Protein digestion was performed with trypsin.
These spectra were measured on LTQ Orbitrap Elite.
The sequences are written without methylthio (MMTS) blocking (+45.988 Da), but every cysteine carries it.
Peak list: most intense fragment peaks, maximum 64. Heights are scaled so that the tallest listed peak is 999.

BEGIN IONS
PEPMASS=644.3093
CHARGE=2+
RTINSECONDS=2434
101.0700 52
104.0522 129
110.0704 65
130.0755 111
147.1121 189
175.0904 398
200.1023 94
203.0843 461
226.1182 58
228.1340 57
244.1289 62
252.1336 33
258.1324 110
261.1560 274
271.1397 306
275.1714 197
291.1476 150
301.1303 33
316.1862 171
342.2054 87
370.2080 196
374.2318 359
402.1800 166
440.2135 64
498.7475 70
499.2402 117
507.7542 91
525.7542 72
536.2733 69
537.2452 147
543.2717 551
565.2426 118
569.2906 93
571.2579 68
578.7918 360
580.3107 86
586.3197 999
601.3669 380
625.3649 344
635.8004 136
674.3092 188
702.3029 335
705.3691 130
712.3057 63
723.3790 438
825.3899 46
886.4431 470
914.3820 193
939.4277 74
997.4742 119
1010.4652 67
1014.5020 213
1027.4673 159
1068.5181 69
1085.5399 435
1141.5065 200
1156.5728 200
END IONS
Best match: MAAQYHPDINK
Conf.: 99%
Elemental formula: C56H86N16O17S; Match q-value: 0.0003; Order not fixed by the main ion series: P7-D8
What each peak is: 586.3197: y5 | 543.2717: y9(2+) | 886.4431: y7 | 203.0843: b2 | 723.3790: y6 | 1085.5399: y9 | 175.0904: a2 | 578.7918: y10(2+) | 702.3029: b6 | 271.1397: int(AAQ) | 261.1560: y2 | 1014.5020: y8 | 1156.5728: y10 | 1141.5065: b10 | 914.3820: b8 | 147.1121: y1 | 674.3092: a6 | 402.1800: b4 | 1027.4673: b9 | 537.2452: a5 | 635.8004: p-NH3(2+) | 705.3691: y6-H2O | 104.0522: imm. M | 997.4742: y8-NH3 | 565.2426: b5 | 499.2402: y8-NH3(2+) | 200.1023: int(AQ) | 569.2906: y5-NH3 | 507.7542: y8(2+) | 498.7475: y8-H2O(2+) | 1068.5181: y9-NH3 | 571.2579: b10(2+) | 110.0704: imm. H | 440.2135: int(PDIN) | 244.1289: y2-NH3 | 228.1340: int(IN) | 101.0700: imm. Q | 301.1303: int(YH)